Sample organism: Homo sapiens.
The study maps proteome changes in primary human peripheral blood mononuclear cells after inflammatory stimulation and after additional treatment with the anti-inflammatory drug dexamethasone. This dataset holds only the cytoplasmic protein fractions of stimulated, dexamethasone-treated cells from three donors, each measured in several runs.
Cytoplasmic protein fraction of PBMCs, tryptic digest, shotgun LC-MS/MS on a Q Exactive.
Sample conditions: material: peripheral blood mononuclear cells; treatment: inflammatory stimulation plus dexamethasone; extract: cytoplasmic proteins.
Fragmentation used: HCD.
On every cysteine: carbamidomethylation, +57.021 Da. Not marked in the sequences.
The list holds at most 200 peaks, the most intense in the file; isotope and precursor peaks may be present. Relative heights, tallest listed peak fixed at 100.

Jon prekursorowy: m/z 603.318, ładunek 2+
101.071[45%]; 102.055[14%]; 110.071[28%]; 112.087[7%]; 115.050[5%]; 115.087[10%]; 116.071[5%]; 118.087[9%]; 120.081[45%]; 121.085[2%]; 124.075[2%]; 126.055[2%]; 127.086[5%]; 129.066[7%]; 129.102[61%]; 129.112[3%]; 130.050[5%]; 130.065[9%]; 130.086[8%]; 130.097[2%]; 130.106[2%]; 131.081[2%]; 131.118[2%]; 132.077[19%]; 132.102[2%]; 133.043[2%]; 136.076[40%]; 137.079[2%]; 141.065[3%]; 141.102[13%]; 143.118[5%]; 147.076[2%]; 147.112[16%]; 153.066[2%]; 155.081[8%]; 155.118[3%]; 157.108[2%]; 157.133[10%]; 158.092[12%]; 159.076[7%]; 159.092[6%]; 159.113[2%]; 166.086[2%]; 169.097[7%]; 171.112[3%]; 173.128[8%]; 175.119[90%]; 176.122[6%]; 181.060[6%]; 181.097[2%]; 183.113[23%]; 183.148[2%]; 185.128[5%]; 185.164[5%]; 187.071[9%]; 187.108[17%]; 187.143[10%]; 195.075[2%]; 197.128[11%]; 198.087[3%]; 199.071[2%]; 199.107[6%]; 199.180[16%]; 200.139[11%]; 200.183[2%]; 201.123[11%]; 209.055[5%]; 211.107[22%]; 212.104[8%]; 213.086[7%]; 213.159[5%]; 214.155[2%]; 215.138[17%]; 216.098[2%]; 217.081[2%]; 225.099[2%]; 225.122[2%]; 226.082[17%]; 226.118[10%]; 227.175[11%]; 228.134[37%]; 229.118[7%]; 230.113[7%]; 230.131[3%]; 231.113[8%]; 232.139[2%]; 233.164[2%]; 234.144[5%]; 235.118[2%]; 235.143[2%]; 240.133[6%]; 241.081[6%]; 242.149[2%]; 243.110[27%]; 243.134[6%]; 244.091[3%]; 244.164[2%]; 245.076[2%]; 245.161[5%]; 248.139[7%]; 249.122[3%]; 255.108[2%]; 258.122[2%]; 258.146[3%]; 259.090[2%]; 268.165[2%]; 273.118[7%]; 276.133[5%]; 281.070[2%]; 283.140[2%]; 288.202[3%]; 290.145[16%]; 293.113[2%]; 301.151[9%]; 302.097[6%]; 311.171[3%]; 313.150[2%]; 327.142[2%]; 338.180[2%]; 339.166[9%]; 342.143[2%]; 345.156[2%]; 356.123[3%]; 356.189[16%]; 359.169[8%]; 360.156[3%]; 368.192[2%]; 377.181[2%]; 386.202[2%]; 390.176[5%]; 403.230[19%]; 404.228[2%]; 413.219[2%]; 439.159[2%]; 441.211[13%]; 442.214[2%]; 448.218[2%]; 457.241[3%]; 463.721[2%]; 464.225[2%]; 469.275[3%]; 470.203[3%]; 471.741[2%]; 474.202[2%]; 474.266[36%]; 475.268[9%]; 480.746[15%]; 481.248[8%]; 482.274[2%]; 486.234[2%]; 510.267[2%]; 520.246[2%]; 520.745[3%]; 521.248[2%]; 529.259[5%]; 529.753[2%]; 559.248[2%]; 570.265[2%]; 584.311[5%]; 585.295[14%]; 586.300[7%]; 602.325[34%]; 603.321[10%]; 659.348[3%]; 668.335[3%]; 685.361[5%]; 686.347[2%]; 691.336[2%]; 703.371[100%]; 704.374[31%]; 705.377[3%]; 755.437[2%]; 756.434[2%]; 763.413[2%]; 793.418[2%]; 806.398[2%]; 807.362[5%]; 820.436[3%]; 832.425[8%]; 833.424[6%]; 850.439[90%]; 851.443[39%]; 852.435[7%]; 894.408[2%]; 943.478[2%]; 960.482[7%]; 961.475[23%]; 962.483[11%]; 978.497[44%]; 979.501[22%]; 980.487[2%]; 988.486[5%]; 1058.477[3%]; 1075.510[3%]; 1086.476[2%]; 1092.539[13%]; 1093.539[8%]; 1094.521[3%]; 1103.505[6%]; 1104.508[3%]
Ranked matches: {"INQFTQALDR": "99%"}
Molecular formula: C52H84N16O17
Monoisotopic mass: 1204.6200 Da
Share of listed intensity explained: 56%
Bonds covered: 8 of 9
Taxon: Homo sapiens
Neutral mass: 1204.621 Da
Residues whose order the peaks leave open: T5-Q6
Matched peaks:
imm. Q	101.071
imm. R-NH3	112.087
imm. F	120.081
imm. F iso1	121.085
imm. R	129.112
y1-H2O	157.108
int(AL-CO)	157.133
y1-NH3	158.092
y1	175.119
y1 iso1	176.122
int(AL)	185.128
a2	200.139
int(LD-CO)	201.123
b2-NH3	211.107
int(TQ-H2O)	212.104
b2	228.134
int(LD)	229.118
int(TQ)	230.113
int(FT-H2O)	231.113
int(NQ)	243.110
int(QF-CO)	248.139
int(FT)	249.122
y2-NH3	273.118
int(QF)	276.133
int(TQA-H2O)	283.140
y2	290.145
int(TQA)	301.151
b3-H2O	338.180
b3-NH3	339.166
b3	356.189
int(QFT-H2O)	359.169
int(QFT)	377.181
y3-NH3	386.202
int(NQF)	390.176
y3	403.230
int(FTQA)	448.218
y4-NH3	457.241
y4	474.266
y4 iso1	475.268
y8-H2O++	480.746
y8-H2O++ iso1	481.248
b4-NH3	486.234
y5-H2O	584.311
y5-NH3	585.295
y5-NH3 iso1	586.300
y6-H2O	685.361
y6-NH3	686.347
y6	703.371
y6 iso1	704.374
y6 iso2	705.377
y7-H2O	832.425
y7-H2O iso1	833.424
y7	850.439
y7 iso1	851.443
y8-H2O	960.482
y8-NH3	961.475
y8-NH3 iso1	962.483
y8	978.497
y8 iso1	979.501
y9-NH3	1075.510
y9	1092.539
y9 iso1	1093.539